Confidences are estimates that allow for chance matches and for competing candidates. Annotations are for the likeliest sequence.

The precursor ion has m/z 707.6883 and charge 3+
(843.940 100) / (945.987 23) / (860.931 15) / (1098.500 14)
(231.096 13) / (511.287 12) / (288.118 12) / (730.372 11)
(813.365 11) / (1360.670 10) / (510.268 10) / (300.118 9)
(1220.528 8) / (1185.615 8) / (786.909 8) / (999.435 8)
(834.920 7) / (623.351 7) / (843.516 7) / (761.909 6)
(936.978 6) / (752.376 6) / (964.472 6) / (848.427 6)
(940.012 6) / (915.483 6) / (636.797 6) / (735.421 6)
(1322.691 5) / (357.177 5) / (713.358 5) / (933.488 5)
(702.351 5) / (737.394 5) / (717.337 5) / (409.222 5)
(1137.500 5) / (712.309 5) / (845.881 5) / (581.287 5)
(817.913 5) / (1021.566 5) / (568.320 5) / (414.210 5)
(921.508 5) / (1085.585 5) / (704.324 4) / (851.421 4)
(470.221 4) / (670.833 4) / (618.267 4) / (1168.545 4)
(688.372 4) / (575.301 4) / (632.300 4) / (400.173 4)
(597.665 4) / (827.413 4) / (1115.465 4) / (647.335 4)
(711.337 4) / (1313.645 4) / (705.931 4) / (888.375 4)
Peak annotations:
y3 409.222
y4 510.268
y5 623.351
y8 921.508
y10 1185.615
y11 1322.691
y15(2+) 860.931
y17(2+) 945.987
b2 231.096
b3 288.118
y17-18(2+) 936.978
b5-18 470.221
b16-17(2+) 848.427
int. SPD 300.118
Leading candidate: TEGISPDVHTYNALITAYR (0.99)
Chemical formula: C94H145N25O31 | Calculated monoisotopic mass: 2120.0538 Da | Error: -5.1 ppm | Share of listed intensity explained: 25% | Observed mass: 2120.043 Da

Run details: The sample under study is from Arabidopsis thaliana. GS-tagged KNL2 was affinity-purified on IgG magnetic beads from PSB-D cell extracts, separated by SDS-PAGE, and the gel lanes were sliced and digested in-gel with trypsin. Peptides were run on a C18 nanoLC coupled to a maXis plus UHR-QTOF with DDA and CID. Sample details: extract: IgG bead affinity purification, in-gel tryptic digest. Cleavage enzyme: trypsin. Measured on maXis.